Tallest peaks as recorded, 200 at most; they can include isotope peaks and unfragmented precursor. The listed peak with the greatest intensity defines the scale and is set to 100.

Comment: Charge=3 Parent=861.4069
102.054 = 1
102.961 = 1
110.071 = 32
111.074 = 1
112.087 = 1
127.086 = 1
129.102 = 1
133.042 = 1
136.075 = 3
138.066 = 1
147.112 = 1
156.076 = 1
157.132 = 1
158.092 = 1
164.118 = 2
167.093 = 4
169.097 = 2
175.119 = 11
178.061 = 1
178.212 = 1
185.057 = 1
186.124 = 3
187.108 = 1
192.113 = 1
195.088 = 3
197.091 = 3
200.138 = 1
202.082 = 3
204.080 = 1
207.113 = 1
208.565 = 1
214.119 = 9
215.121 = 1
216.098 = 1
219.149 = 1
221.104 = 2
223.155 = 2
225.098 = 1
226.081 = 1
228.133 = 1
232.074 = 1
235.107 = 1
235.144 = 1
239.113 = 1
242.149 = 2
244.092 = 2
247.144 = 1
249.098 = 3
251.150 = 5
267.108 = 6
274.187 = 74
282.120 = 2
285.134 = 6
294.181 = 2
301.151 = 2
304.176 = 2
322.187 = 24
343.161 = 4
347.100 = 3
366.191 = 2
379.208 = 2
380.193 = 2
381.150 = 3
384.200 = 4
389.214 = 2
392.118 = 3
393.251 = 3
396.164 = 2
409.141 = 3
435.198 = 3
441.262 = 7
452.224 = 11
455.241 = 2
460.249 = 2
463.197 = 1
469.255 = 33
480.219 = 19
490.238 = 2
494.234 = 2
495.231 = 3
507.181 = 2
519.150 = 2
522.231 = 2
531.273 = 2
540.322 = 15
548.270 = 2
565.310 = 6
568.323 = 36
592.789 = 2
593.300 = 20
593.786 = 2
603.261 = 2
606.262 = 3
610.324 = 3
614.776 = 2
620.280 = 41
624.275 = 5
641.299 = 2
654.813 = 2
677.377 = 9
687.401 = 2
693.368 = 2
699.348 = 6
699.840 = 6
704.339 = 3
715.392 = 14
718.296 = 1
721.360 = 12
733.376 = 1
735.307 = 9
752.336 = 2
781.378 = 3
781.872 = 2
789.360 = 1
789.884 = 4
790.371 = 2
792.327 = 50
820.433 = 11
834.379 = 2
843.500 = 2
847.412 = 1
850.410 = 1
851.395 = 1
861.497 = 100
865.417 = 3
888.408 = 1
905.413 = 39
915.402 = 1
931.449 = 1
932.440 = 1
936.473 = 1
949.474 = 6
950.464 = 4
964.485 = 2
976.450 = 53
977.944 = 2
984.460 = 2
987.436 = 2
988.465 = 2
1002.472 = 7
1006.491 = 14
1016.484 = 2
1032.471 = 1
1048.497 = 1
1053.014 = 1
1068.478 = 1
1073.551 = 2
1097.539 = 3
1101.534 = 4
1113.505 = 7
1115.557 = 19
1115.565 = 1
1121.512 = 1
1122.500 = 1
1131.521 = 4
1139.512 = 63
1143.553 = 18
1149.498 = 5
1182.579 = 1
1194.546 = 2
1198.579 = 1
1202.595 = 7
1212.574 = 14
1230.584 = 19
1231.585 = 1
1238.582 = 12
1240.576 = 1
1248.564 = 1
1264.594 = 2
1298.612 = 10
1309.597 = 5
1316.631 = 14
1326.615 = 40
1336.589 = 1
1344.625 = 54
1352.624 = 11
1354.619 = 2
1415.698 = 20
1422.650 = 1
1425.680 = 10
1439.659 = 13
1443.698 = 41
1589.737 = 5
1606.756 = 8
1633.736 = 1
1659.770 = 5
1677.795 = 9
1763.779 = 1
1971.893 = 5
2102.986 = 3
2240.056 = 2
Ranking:
#1 VNEHLQVEGHSNVYAIGDC(cam)ADVR (confident, 99%)
Chemical formula: C108H168N34O38S
Explained intensity: 67%
Backbone bonds with an ion: 21 of 22
Observed mass: 2581.199 Da
Stretches of unproven order: V1-N2
Ions assigned: 274.187 [y2+]; 1139.512 [y10+]; 1344.625 [b12+]; 976.450 [y9+]; 792.327 [y7+]; 1443.698 [b13+]; 620.280 [y5+]; 1326.615 [b12-H2O+]; 905.413 [y8+]; 110.071 [H immonium]; 1415.698 [a13+]; 593.300 [b5+]; 1115.557 [a10+]; 1230.584 [b11+]; 480.219 [b4+]; 1143.553 [b10+]; 1316.631 [a12+]; 1212.574 [b11-H2O+]; 1006.491 [b9+]; 1439.659 [y13+]; 1238.582 [y11+]; 721.360 [b6+]; 452.224 [a4+]; 175.119 [y1+]; 820.433 [b7+]; 1352.624 [y12+]; 1425.680 [b13-H2O+]; 735.307 [y6+]; 1677.795 [b15+]; 214.119 [b2+]; 1606.756 [b14+]; 1202.595 [a11+]; 565.310 [a5+]; 949.474 [b8+]; 267.108 [int EH]; 1971.893 [y18-H2O+]; 1589.737 [b14-NH3+]; 251.150 [int HL]; 1659.770 [b15-H2O+]; 167.093 [int GH-CO]; 343.161 [b3+]; 202.082 [int SN]; 704.339 [b6-NH3+]; 195.088 [int GH]; 249.098 [int EH-H2O]; 381.150 [int NEH]; 2102.986 [y19+]; 197.091 [b2-NH3+]; 347.100 [int DC(cam)A]; 136.075 [Y immonium]; 186.124 [a2+]; 790.371 [y21+++]; 301.151 [int SNV]; 2240.056 [y20+]; 494.234 [int NEHL]; 223.155 [int HL-CO]; 244.092 [int NE]; 389.214 [y3+]; 380.193 [int EHL]; 460.249 [y4+]; 693.368 [a6+]; 396.164 [int GHSN]; 282.120 [int GHS]; 242.149 [int LQ]; 379.208 [int HLQ]; 463.197 [b4-NH3+]; 1121.512 [y10-H2O+]; 158.092 [y1-NH3+]; 932.440 [b8-NH3+]; 225.098 [int HS]; 235.107 [int YA]; 111.074 [H immonium isotope]; 226.081 [int NE-H2O]; 1633.736 [y15+]; 239.113 [int EH-CO]; 215.121 [b2+ isotope]; 1231.585 [b11+ isotope]; 133.042 [C(cam) immonium]; 207.113 [int YA-CO]; 232.074 [int C(cam)A]; 112.087 [R-NH3 immonium]; 200.138 [int QV-CO]; 204.080 [int C(cam)A-CO]; 228.133 [int QV]; 216.098 [int NE-CO]; 102.054 [E immonium]

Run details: Conditions of this sample: material: cells. The protease here was trypsin. Run on Orbitrap Fusion Lumos.